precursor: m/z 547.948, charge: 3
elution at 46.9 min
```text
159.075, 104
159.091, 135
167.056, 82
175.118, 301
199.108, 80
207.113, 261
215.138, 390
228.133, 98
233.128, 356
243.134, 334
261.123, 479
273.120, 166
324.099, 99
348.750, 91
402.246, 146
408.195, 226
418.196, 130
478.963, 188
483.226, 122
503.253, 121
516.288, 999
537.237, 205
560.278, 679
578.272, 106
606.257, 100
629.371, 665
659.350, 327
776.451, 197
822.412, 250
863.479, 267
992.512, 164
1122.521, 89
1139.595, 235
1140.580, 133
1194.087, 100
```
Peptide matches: {"LEPYFESFINNLR": "confident"}
Mods: none; Chemical formula: C77H112N18O22; Theoretical neutral mass: 1640.8199 Da; Explained intensity: 62%; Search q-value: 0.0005; Neutral mass: 1640.822 Da
Labelled peaks:
  175.118 y1
  215.138 a2
  228.133 int IN
  233.128 int PY-CO
  243.134 b2
  261.123 int PY
  402.246 y3
  408.195 int PYF
  503.253 b4
  516.288 y4
  537.237 int EPYF
  629.371 y5
  776.451 y6
  863.479 y7
  992.512 y8
  1139.595 y9

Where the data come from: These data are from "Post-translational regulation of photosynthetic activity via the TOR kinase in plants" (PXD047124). The sample is from Nicotiana benthamiana. Recorded for this sample: material: leaf; treatment: biotin labelling; time: 30 min; extract: streptavidin enrichment of biotinylated proteins. The peptides result from digestion with trypsin. Setup: Q Exactive, HCD.